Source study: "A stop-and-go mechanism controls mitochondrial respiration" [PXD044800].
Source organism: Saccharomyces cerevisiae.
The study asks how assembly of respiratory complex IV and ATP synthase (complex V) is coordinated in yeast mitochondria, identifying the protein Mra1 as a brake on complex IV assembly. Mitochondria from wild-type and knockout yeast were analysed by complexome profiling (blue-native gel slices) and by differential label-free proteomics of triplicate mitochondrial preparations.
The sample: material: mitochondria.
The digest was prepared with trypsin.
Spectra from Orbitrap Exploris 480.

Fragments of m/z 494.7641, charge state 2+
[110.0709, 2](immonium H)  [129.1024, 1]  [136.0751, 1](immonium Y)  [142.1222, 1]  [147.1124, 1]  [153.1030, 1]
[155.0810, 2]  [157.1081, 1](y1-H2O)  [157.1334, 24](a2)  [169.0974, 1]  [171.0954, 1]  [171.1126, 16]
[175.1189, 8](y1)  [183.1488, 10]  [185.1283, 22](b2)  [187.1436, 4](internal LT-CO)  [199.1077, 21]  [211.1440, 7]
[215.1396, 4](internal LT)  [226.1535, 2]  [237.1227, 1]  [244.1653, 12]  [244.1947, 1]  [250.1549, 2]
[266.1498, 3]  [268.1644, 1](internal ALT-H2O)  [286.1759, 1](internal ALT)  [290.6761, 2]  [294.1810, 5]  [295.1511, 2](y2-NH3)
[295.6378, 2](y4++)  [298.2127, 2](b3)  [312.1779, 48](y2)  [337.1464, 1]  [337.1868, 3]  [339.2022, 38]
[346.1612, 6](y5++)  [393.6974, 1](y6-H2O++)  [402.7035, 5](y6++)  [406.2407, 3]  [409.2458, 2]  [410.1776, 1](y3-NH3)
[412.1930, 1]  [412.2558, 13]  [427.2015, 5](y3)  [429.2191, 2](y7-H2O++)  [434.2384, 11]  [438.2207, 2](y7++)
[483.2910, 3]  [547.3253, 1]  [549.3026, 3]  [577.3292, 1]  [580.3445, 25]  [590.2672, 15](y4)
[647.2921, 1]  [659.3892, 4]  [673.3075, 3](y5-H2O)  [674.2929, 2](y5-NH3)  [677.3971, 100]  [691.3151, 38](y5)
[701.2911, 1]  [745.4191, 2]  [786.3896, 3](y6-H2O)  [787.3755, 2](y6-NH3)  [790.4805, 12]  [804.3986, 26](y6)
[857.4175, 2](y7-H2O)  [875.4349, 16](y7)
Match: LALTYDHR
Probability: 0.99
Modifications: none
Theoretical neutral mass: 987.5138 Da
Error: -0.1 ppm
Bond coverage: 7 of 7
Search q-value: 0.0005
Neutral mass: 987.514 Da
Specificity: one end was not made by the enzyme
Stretches of unproven order: none